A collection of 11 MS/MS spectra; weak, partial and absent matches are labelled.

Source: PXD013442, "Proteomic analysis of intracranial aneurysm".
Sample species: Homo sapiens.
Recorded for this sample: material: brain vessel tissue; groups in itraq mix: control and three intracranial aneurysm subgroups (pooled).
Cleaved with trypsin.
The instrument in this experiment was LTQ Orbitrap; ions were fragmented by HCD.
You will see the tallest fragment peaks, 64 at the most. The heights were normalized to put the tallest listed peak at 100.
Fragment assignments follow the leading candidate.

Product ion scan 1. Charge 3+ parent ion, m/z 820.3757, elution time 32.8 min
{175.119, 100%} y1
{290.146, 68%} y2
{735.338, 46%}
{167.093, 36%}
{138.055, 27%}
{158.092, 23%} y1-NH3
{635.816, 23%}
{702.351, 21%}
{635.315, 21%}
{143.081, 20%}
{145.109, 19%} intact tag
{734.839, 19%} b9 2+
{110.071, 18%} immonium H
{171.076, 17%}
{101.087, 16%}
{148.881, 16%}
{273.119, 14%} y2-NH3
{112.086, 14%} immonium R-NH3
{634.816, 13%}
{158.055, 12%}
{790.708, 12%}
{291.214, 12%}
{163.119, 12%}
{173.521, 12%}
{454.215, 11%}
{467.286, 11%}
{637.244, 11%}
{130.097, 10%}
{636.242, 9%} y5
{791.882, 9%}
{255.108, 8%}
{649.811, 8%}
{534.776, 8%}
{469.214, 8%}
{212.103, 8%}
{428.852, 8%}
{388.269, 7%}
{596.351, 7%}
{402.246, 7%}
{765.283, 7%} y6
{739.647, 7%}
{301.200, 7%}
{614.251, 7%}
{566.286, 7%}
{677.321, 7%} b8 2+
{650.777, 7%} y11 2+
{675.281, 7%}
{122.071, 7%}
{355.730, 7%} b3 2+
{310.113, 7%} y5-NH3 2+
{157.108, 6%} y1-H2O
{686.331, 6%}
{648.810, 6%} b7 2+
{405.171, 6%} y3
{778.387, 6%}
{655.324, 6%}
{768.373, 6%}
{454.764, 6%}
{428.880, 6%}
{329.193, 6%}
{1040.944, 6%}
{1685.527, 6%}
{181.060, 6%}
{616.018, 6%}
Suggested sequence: (itraq4)-VH(cam)K(itraq4)EC(cam)C(cam)HGDLLEC(cam)ADDR [0.55] / something else [0.45]
Precursor neutral mass: 2458.105 Da

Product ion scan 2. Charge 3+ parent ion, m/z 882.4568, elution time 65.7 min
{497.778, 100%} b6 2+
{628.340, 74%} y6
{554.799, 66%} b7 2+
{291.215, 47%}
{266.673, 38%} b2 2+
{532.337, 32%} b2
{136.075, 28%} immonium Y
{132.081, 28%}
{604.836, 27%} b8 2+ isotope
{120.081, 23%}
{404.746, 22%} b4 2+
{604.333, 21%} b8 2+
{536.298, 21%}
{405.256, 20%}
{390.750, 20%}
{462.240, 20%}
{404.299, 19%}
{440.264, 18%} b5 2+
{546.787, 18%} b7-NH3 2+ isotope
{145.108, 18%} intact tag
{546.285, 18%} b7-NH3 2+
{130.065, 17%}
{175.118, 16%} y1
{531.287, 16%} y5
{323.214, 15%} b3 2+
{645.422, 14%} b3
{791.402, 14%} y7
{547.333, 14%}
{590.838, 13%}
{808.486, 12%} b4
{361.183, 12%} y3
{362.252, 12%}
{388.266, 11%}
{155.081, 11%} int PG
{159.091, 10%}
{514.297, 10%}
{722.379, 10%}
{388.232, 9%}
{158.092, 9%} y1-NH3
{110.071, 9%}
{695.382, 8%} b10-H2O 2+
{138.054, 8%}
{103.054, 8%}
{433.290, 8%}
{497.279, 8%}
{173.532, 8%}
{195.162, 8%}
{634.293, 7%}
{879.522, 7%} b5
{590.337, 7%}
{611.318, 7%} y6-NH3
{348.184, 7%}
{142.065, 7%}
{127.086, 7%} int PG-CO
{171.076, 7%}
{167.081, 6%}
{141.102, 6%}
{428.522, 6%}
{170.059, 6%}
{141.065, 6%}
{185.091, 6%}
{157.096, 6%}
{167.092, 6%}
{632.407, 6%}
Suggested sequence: (itraq4)-K(itraq4)DLYAN(deam)NVLSGGTTMYPGIADR [0.75] / (itraq4)-K(itraq4)DLYANN(deam)VLSGGTTMYPGIADR [0.25]
The doubt is over which residue is modified.
Precursor neutral mass: 2644.349 Da

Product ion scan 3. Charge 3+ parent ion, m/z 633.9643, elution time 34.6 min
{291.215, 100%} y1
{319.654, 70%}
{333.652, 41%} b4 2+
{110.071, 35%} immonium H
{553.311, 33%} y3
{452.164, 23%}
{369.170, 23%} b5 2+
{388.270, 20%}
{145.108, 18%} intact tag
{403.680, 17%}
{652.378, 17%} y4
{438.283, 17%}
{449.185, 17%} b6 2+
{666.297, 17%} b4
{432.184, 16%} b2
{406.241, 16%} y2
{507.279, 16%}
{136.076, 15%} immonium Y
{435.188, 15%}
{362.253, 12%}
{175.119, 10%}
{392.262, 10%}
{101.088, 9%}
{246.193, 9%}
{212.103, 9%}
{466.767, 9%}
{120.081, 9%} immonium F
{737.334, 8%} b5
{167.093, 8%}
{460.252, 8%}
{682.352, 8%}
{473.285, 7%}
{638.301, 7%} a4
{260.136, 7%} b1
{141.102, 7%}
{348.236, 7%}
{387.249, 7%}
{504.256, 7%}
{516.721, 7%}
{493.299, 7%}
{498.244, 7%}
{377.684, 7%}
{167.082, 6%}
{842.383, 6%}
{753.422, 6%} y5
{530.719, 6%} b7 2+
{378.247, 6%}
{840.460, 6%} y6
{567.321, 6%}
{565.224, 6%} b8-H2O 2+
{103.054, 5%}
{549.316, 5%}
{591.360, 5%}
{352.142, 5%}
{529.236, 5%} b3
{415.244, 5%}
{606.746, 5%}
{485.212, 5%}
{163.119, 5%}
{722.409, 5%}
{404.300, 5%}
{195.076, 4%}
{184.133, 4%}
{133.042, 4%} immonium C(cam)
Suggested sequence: (itraq4)-DD(cam)PHAC(cam)YSTVFDK(itraq4) [0.70] / something else [0.30]
Precursor neutral mass: 1898.871 Da

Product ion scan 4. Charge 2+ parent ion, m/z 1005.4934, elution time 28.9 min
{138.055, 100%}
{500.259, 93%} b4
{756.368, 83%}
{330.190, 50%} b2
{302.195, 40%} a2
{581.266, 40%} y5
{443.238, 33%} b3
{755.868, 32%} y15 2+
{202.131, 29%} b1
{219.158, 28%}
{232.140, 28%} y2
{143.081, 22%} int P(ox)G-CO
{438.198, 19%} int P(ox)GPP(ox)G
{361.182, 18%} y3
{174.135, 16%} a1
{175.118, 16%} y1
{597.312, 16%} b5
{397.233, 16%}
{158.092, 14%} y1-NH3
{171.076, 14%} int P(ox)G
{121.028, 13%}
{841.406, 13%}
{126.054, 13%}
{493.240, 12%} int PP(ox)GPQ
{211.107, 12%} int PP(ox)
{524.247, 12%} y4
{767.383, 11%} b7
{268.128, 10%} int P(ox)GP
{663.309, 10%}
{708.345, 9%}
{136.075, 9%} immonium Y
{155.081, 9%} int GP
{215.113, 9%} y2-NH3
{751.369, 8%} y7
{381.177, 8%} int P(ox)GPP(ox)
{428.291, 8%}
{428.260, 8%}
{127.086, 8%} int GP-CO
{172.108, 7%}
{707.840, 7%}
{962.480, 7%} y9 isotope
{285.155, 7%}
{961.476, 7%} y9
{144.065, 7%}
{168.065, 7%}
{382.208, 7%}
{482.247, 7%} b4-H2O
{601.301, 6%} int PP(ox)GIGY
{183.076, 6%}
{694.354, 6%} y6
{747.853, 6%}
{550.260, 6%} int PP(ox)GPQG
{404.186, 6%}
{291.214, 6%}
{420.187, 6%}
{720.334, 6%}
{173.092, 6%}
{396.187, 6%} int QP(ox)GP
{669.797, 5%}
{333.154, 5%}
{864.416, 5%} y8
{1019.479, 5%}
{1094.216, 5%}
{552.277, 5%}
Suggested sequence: (itraq4)-GQP(ox)GPP(ox)GPQGPP(ox)GIGYEGR [0.75] / something else [0.25]
Precursor neutral mass: 2008.972 Da

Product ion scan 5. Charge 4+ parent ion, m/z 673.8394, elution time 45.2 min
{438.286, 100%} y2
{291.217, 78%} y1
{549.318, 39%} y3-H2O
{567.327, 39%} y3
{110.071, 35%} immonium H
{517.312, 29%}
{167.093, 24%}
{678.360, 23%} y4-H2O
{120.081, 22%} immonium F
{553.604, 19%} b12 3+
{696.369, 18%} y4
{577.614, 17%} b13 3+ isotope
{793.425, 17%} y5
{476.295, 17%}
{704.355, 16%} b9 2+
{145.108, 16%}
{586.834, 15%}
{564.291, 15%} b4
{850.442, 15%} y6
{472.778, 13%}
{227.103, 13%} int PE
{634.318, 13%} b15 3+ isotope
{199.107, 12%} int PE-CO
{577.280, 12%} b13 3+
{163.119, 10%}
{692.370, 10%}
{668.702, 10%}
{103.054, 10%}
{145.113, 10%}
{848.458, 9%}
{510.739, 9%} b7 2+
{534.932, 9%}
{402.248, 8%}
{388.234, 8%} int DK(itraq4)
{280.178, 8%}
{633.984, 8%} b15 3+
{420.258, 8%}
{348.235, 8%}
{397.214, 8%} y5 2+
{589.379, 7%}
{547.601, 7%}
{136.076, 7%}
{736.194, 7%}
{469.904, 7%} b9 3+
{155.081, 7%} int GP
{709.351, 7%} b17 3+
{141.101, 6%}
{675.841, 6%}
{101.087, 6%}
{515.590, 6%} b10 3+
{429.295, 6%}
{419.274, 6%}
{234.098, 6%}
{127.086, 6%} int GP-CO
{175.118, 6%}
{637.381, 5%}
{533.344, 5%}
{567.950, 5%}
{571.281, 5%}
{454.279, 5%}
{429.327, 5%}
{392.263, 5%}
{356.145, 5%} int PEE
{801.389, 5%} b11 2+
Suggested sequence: (itraq4)-ASFNH(cam)FDK(itraq4)DHGGALGPEEFK(itraq4) [0.55] / (itraq4)-ASFNHFDK(itraq4)DH(cam)GGALGPEEFK(itraq4) [0.15] / something else [0.30]
The doubt is over which residue is modified.
Precursor neutral mass: 2691.328 Da

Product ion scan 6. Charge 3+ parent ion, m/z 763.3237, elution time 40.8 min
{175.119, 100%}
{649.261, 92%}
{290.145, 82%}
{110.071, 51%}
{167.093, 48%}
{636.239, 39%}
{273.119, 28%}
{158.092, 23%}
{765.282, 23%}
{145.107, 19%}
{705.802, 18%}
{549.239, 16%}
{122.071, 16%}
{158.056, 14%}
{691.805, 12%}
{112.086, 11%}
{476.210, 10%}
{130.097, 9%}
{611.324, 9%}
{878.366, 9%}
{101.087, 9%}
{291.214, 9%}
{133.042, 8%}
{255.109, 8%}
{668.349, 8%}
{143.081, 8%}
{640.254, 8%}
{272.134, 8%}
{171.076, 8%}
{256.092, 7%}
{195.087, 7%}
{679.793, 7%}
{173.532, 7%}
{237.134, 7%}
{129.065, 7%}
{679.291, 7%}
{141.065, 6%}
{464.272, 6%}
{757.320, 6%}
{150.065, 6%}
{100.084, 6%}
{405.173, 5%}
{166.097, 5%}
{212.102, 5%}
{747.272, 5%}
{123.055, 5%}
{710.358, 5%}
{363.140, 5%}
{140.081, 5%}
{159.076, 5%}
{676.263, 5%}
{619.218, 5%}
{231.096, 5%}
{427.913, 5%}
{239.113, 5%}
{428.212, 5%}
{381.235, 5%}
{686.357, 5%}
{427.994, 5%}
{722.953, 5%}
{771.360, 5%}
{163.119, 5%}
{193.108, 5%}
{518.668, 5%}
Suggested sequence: none found
Precursor neutral mass: 2286.949 Da

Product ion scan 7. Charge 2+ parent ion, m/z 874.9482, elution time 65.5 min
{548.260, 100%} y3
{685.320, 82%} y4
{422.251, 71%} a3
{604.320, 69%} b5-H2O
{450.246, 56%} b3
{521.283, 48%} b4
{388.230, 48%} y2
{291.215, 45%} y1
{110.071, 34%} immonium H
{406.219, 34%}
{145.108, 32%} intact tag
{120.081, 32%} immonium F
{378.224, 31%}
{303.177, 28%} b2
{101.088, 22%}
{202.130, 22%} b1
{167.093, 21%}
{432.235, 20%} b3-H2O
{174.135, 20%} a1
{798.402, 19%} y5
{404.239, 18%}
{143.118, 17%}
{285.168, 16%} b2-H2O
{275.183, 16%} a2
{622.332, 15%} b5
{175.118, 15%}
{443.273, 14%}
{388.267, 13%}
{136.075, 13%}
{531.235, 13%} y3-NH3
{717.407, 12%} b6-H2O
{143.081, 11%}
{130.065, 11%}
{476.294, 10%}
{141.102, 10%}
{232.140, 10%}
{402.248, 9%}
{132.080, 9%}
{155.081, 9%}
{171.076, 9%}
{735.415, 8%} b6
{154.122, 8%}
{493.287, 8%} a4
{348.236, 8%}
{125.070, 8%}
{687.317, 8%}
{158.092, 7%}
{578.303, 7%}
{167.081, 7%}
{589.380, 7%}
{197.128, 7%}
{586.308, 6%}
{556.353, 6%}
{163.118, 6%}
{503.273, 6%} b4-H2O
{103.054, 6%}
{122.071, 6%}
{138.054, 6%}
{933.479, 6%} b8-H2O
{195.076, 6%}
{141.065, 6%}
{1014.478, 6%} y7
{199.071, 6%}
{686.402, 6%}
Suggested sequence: (itraq4)-GTFATLSELHC(cam)D(-h2o)K(itraq4) [0.90]
Elemental formula: C71[13C]6H121N19[15N]2O23S; Taxon: Homo sapiens; Precursor neutral mass: 1747.882 Da

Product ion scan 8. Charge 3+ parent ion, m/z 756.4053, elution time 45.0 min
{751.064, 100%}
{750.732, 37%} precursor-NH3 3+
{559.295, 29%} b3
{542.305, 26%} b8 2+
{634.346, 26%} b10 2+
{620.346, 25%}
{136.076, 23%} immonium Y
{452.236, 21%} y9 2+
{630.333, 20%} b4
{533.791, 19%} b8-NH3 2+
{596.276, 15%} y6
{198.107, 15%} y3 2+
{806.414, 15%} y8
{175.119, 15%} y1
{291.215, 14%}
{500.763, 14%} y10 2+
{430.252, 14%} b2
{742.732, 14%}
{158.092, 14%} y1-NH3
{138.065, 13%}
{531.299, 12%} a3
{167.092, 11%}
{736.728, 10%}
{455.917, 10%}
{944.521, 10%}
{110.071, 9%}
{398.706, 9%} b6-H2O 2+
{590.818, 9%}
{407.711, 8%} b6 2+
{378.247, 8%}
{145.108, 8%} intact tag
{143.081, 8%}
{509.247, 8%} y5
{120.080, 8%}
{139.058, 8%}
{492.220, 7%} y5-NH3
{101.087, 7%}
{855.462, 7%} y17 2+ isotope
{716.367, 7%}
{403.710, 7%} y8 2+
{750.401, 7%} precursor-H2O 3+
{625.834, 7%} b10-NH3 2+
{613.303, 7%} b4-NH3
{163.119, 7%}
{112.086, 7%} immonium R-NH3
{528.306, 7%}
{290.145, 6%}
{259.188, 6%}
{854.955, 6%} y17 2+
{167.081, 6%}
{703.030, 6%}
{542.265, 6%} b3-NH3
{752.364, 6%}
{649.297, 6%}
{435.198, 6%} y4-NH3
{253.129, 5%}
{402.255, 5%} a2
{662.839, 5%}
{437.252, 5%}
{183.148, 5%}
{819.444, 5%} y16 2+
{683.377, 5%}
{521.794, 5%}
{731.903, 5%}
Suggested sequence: (itraq4)-REEAPSLRP(ox)APPPISGGGYR [0.70] / something else [0.30]
Precursor neutral mass: 2266.194 Da

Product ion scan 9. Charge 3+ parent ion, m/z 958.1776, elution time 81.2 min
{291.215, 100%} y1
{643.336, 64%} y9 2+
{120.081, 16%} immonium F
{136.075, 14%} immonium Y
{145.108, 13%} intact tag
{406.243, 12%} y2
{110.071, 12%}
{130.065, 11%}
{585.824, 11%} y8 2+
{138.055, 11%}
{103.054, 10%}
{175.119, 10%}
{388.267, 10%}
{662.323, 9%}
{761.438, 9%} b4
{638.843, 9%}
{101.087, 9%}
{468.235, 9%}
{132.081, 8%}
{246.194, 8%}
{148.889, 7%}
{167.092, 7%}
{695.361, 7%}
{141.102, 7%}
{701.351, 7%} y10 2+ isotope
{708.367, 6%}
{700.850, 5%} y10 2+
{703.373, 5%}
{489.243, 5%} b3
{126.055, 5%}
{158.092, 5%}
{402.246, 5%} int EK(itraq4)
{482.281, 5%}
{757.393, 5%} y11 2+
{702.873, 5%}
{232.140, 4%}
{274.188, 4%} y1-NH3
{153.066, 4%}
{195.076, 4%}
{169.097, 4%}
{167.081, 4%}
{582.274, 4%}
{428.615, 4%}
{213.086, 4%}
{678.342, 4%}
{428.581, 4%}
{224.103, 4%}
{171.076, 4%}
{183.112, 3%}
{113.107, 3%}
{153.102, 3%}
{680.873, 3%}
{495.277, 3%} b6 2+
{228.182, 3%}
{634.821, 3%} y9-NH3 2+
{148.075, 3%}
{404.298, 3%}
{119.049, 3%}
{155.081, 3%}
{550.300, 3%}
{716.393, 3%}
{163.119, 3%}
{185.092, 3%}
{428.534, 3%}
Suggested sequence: (itraq4)-TNEK(itraq4)VELQELN(deam)DRFANYIDK(itraq4) [0.40] / (itraq4)-TNEK(itraq4)VELQELNDRFANYIDK(itraq4) at M+1 [0.25] / something else [0.35]
Either deamidation, or the instrument picked a heavier isotope.
Precursor neutral mass: 2871.511 Da

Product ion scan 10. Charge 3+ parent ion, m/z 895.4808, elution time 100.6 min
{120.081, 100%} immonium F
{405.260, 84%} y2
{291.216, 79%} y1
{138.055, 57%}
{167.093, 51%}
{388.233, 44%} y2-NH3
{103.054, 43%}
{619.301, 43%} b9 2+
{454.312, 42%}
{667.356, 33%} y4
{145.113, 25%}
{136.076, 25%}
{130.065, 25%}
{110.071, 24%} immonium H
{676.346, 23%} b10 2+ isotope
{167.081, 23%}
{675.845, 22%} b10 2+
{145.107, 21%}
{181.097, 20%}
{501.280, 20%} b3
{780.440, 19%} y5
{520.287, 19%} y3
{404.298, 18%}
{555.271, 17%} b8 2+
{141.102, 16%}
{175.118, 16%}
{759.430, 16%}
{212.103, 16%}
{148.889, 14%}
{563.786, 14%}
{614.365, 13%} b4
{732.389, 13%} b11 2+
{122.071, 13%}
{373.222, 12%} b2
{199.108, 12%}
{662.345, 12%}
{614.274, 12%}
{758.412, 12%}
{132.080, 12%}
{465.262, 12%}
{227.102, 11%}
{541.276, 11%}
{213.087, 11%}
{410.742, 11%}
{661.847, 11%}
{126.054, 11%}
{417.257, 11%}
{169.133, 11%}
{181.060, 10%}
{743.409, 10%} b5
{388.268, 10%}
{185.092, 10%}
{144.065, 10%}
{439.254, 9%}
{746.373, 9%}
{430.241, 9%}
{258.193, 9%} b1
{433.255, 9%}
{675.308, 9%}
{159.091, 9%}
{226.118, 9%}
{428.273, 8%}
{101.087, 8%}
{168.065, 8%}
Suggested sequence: (itraq4)-IDQLEGDH(cam)QLIQEALIFDNK(itraq4) [0.70] / (itraq4)-IDQLEGD(cam)HQLIQEALIFDNK(itraq4) [0.05] / something else [0.25]
The doubt is over which residue is modified.
Precursor neutral mass: 2683.421 Da

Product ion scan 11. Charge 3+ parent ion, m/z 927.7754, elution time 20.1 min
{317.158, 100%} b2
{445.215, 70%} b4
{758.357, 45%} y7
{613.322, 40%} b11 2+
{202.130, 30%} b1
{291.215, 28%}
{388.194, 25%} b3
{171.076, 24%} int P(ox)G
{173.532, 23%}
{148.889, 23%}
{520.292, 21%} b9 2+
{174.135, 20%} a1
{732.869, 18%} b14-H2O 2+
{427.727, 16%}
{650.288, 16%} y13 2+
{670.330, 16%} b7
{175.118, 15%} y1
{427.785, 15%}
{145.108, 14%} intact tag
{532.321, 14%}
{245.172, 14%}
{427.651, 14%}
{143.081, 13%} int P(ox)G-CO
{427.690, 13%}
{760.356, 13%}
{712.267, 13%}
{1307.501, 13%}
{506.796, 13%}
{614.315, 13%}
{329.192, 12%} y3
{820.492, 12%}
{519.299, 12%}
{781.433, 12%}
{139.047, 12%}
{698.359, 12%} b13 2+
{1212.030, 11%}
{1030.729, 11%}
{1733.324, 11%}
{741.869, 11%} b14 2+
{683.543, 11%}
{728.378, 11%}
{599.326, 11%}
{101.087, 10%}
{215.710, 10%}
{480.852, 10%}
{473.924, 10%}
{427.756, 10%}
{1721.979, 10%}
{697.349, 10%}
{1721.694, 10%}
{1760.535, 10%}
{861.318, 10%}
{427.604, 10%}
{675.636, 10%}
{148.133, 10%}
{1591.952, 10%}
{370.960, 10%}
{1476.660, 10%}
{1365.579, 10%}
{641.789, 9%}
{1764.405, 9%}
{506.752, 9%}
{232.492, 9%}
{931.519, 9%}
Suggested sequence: (itraq4)-GDAGPAGPK(itraq4)GEP(ox)GSP(ox)GENGAP(ox)GQMGPR [0.35] / (itraq4)-GDAGPAGPK(itraq4)GEP(ox)GSP(ox)GENGAPGQM(ox)GPR [0.05] / something else [0.60]
The doubt is over which residue is modified.
Precursor neutral mass: 2780.304 Da